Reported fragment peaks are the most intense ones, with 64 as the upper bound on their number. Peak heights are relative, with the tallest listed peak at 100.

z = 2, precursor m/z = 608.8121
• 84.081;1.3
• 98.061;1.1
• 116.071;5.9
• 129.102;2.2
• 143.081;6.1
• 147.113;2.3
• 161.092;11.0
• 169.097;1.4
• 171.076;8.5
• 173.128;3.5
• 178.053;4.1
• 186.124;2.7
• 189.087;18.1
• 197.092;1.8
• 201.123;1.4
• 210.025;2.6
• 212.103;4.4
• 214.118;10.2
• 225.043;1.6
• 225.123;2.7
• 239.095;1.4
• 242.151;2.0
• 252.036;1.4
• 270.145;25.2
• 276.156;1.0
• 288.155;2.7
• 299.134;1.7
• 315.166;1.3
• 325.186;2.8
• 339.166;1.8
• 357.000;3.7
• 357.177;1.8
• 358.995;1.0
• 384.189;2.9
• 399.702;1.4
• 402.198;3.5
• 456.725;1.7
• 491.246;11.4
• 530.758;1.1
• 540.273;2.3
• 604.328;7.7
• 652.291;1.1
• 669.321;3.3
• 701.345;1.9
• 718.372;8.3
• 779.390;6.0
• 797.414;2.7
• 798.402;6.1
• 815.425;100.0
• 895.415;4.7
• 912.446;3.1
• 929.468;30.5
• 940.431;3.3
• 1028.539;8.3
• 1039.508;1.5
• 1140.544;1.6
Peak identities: 84.08: imm K-NH3, 129.10: y1-H2O, 147.11: y1, 161.09: a2, 171.08: b2-H2O, 173.13: TV-CO internal, 186.12: VN-CO internal, 189.09: b2, 201.12: TV internal, 212.10: NP internal, 214.12: VN internal, 270.15: b3-H2O, 276.16: y2, 288.16: b3, 315.17: TVN internal, 325.19: PNL internal, 384.19: b4-H2O, 399.70: y7-NH3 2+, 402.20: b4, 456.73: y8-NH3 2+, 491.25: y4, 604.33: y5, 669.32: PNLTNE internal, 701.35: y6-NH3, 718.37: y6, 797.41: y7-H2O, 798.40: y7-NH3, 815.43: y7, 912.45: y8-NH3, 929.47: y8, 1028.54: y9
Matches:
1. STVNPNLTNEK (prob. 0.99)
Mods: none
Theoretical neutral mass: 1215.6095 Da
Share of listed intensity explained: 82%
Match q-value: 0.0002
Observed mass: 1215.610 Da
Residues the ladder does not order: S1-T2, T8-N9

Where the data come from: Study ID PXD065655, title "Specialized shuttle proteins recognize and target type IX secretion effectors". The sample was sourced from Flavobacterium johnsoniae. Protease used: trypsin. Measurements were performed with Q Exactive Plus as the instrument. Where isotope peaks gave a fragment's charge, it was converted to its singly charged m/z.